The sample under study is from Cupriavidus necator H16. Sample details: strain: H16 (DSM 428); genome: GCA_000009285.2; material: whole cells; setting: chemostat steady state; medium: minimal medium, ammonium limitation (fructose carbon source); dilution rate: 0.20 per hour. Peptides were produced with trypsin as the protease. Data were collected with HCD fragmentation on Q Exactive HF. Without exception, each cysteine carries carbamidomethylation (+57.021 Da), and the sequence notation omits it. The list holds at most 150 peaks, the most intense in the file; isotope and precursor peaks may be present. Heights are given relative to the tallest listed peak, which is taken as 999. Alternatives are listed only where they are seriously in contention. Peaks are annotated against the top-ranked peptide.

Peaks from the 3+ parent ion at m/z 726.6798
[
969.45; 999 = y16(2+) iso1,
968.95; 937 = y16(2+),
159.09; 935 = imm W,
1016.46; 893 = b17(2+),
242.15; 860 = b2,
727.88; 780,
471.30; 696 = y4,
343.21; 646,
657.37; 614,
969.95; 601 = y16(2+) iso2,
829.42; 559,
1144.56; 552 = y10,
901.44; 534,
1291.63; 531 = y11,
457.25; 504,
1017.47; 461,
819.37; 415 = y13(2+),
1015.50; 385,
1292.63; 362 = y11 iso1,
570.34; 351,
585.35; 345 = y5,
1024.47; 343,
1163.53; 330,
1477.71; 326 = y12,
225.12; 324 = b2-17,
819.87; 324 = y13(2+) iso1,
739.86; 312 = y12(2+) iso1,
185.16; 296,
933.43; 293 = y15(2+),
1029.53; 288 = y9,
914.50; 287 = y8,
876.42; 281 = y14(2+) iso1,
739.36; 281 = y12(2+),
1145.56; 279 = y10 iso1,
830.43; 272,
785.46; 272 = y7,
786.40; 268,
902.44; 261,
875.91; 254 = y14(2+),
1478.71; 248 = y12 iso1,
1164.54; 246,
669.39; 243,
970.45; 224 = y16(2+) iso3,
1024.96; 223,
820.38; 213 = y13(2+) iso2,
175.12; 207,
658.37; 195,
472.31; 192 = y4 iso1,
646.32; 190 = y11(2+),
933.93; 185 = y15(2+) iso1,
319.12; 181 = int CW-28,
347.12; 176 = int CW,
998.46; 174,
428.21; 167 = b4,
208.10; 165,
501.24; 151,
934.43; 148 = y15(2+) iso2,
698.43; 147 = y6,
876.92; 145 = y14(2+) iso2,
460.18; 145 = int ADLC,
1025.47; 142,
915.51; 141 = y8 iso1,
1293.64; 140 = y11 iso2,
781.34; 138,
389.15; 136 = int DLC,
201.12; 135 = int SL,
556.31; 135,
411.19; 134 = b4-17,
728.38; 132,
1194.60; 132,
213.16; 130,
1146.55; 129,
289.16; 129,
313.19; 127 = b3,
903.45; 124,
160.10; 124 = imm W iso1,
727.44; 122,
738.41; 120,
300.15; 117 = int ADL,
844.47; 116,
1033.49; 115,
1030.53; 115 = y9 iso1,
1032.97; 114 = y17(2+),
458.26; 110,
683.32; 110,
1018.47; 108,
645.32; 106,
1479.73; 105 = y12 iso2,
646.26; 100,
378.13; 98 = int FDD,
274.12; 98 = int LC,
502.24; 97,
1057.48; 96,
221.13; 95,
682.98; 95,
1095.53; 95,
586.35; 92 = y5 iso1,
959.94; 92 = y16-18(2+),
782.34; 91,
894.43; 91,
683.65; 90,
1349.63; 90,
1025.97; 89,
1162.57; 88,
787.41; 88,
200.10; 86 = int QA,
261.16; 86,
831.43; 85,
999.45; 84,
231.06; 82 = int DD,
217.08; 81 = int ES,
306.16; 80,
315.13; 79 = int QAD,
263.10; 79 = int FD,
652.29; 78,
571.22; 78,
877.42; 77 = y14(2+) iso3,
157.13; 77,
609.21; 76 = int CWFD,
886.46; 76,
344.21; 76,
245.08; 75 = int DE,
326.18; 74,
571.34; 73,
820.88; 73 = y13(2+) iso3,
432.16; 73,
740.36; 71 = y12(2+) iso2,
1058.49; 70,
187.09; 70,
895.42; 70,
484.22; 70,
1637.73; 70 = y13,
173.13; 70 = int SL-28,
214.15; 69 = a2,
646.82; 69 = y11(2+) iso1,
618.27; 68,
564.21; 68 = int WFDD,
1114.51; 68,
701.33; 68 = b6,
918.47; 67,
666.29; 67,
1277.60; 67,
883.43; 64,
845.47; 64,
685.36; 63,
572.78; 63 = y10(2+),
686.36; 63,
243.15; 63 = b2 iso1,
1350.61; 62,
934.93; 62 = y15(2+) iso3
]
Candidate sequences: {"LQADLCWFDDESLNPARK": "very strong"}
Modified residues: only the fixed ones
Monoisotopic mass: 2177.0212 Da
Mass error: -1.6 ppm
Bonds covered: 15 of 17
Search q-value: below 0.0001
Protein's organism: Cupriavidus necator
Neutral mass: 2177.018 Da